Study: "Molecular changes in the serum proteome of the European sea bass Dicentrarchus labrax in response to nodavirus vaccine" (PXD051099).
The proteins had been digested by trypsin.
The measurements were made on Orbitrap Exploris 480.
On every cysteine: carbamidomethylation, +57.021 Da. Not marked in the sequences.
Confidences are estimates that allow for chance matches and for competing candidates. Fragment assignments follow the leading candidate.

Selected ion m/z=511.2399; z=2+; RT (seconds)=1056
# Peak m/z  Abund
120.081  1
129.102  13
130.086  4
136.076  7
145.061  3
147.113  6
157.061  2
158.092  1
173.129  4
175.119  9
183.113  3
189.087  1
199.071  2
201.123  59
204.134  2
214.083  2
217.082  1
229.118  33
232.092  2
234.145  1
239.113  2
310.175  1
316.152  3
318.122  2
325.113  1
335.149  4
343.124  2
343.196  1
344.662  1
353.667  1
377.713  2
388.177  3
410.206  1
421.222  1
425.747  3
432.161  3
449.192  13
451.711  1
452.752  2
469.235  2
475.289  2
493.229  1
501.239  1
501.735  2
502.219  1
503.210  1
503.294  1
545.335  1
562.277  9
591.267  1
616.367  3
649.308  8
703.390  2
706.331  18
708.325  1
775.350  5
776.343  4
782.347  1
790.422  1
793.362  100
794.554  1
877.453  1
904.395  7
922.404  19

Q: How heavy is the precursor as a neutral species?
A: Neutral mass = 2 × (m/z − 1.00728) = 1020.465 Da.

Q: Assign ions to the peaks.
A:
- y1 +R, 175.119
- y2 +C, 335.149
- y3 +N, 449.192
- y4 +L, 562.277
- y5 +S, 649.308
- y6 +G, 706.331
- y6²⁺, 353.667
- y7 +S, 793.362
- y8 +E, 922.404
- b2 +VE, 229.118
- b3 +S, 316.152
- y1-NH3, 158.092
- y2-NH3, 318.122
- y3-NH3, 432.161
- y6-H2O²⁺, 344.662
- y7-H2O, 775.350
- y7-H2O²⁺, 388.177
- y8-H2O, 904.395
- a2, 201.123
- int(SG), 145.061
- int(ES-CO), 189.087
- int(ES-H2O), 199.071
- int(SGS-H2O), 214.083
- int(ES), 217.082
- int(SGS), 232.092

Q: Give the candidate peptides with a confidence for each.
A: VESGSLNCR
Confidence in the match: firm, 99%
Other candidates: nothing close